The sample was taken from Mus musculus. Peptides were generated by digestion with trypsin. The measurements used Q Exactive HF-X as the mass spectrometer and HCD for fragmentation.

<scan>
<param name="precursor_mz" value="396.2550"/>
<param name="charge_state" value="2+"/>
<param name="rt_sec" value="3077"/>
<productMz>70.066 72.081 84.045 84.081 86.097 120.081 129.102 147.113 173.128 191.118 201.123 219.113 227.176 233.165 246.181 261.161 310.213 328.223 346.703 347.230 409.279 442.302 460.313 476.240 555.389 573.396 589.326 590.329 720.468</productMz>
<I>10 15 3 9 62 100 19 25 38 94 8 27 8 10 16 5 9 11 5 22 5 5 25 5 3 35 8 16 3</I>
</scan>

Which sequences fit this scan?
AFILTVK
Est. probability: 95%

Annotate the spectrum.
{"imm. V": 72.08, "imm. K-NH3": 84.08, "imm. L/I": 86.10, "imm. F": 120.08, "y1-H2O": 129.10, "y1": 147.11, "int(TV-CO)": 173.13, "a2": 191.12, "int(TV)": 201.12, "b2": 219.11, "int(IL)": 227.18, "int(FI-CO)": 233.17, "y2": 246.18, "int(FI)": 261.16, "int(ILT-H2O)": 310.21, "int(ILT)": 328.22, "y3": 347.23, "y4-H2O": 442.30, "y4": 460.31, "y5-H2O": 555.39, "y5": 573.40, "y6": 720.47}